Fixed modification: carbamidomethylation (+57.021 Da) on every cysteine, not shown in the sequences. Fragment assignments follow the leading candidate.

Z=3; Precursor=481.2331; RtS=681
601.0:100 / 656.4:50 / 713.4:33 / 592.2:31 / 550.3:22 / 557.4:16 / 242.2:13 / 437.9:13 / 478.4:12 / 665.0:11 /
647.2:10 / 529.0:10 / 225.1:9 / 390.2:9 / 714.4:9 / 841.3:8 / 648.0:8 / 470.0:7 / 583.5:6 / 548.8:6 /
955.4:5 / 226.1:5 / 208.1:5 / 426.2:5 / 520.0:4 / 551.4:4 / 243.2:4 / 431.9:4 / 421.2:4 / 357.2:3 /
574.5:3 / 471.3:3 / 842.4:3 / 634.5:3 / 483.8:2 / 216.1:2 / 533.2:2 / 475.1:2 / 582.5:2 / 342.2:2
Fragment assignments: y3+ 390.2; y4+ 550.3; y5+ 713.4; y6+ 841.3; y6++ 421.2; y7+ 955.4; y7++ 478.4; y8++ 529.0; y9++ 557.4; y10++ 601.0; y11++ 665.0; b2+ 242.2; b11++ 634.5; y4-NH3+ 533.2; b2-NH3+ 225.1; b8-H2O++ or y11-H2O+++ 437.9; y4+ iso1 551.4; y5+ iso1 714.4; y6+ iso1 842.4
Peptide call: LQSGTNKYCSQR (secure)
Chemical formula: C58H96N20O21S
Error: -0.3 ppm
Share of listed intensity explained: 63%
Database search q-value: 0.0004
Protein match: Protein unc-87 (unc-87, P37806)
Protein positions: 287-298
Measured neutral mass: 1440.677 Da

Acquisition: The sample derives from Caenorhabditis elegans. Young adult worms homogenized in NP-40 lysis buffer, Benzonase-treated; insoluble pellet washed, amyloids recovered in water washes and salted out with 200 mM NaCl; trypsin and chymotrypsin digestion; Orbitrap Fusion Lumos LC-MS/MS. Protein digestion was performed with trypsin. MS/MS on Orbitrap Fusion Lumos, fragmentation by HCD. Expect fragment mass errors of up to 0.5 m/z.